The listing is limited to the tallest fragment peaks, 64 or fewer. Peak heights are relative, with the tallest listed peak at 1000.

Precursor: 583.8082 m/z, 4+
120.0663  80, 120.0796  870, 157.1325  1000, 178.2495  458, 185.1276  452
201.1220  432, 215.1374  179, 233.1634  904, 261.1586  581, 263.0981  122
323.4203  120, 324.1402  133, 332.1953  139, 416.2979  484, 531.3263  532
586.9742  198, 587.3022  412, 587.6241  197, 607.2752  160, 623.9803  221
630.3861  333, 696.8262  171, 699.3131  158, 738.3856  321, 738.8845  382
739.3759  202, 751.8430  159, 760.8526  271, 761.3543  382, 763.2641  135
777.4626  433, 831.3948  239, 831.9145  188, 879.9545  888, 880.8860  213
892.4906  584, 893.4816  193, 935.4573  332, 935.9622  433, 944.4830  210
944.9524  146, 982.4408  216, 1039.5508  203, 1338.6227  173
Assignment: ALFLEPWHADIFDFVDIRK
Certainty: confident, 99%
Molecular formula: C113H162N26O28 | Error: -0.6 ppm | Matched intensity: 63% | Bonds covered: 11 of 18 | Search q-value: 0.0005 | Precursor neutral mass: 2331.204 Da | Peptide ends: one end was not made by the enzyme
Fragment matches:
m/z 120.0796: immonium F
m/z 157.1325: a2
m/z 185.1276: b2
m/z 233.1634: internal LF-CO
m/z 261.1586: internal LF
m/z 332.1953: b3
m/z 416.2979: y3
m/z 531.3263: y4
m/z 586.9742: y14³⁺
m/z 630.3861: y5
m/z 738.3856: y12²⁺
m/z 738.8845: y12²⁺+i
m/z 777.4626: y6
m/z 879.9545: y14²⁺
m/z 892.4906: y7
m/z 935.4573: y15-H2O²⁺
m/z 935.9622: y15-NH3²⁺
m/z 944.4830: y15²⁺
m/z 1039.5508: y8

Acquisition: Recorded for this sample: organism: Saccharomyces cerevisiae. Peptides were produced with trypsin as the protease. Peptides were fragmented with HCD.